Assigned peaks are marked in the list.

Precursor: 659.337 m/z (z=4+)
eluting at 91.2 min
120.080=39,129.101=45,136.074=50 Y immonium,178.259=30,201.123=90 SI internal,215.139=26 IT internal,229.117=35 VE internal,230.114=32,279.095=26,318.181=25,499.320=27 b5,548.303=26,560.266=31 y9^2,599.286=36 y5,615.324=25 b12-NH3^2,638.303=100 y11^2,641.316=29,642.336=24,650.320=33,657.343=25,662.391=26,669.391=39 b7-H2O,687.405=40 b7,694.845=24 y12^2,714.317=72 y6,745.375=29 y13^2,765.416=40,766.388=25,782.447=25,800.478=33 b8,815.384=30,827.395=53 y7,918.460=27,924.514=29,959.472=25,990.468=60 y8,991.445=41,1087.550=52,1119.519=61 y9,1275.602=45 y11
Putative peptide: KTGVITSITDETLGVEYLDTEHGR, probable, 90%
PTMs: none
Theoretical neutral mass: 2633.3184 Da
Bond coverage: 11 of 23
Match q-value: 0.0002
Neutral mass: 2633.319 Da
Residues whose order the peaks leave open: K1-I5, T6-S7, T9-E11, G14-V15, T20-R24

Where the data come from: Yeast (Saccharomyces cerevisiae) strains expressing HA-tagged Tom40 or a Tom40-18 variant were compared with a pdr5-deletion strain carrying the empty p426-ADH vector, four replicates each. The design likely probes proteins associated with the mitochondrial outer membrane translocase Tom40. Experimental condition: organism: Saccharomyces cerevisiae. The peptides result from digestion with trypsin. Note that fragmentation was by HCD.